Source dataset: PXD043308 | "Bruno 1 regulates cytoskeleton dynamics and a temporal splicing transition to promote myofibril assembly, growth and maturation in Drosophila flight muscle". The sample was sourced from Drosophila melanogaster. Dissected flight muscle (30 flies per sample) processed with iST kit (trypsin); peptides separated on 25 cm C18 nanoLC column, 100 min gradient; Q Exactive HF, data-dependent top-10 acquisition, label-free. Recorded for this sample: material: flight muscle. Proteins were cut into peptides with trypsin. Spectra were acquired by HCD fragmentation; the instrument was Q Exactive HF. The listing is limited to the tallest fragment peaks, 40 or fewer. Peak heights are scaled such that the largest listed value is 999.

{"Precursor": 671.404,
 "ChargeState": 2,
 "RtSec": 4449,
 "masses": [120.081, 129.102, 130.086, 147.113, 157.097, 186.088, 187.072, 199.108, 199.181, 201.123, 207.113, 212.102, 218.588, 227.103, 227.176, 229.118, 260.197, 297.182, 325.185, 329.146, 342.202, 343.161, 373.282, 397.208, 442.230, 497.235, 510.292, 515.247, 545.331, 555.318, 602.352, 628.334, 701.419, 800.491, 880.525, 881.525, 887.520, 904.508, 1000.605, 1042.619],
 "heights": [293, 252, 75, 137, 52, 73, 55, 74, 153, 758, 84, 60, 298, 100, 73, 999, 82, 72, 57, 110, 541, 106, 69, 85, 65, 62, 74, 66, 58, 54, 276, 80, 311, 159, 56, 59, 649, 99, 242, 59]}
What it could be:
  DLLISVVGGDIIK (prob. 99%)
Explained intensity: 73%; Taxon: Drosophila melanogaster; Measured neutral mass: 1340.793 Da
Fragment assignments:
- y1, 147.113
- y2, 260.197
- y3, 373.282
- y5, 545.331
- y6, 602.352
- y7, 701.419
- y8, 800.491
- y9, 887.520
- y10, 1000.605
- b2, 229.118
- b3, 342.202
- y1-H2O, 129.102
- y1-NH3, 130.086
- a2, 201.123
- VG internal, 157.097
- LL-CO internal, 199.181
- LL internal, 227.176
- VGGD internal, 329.146
- GGDI internal, 343.161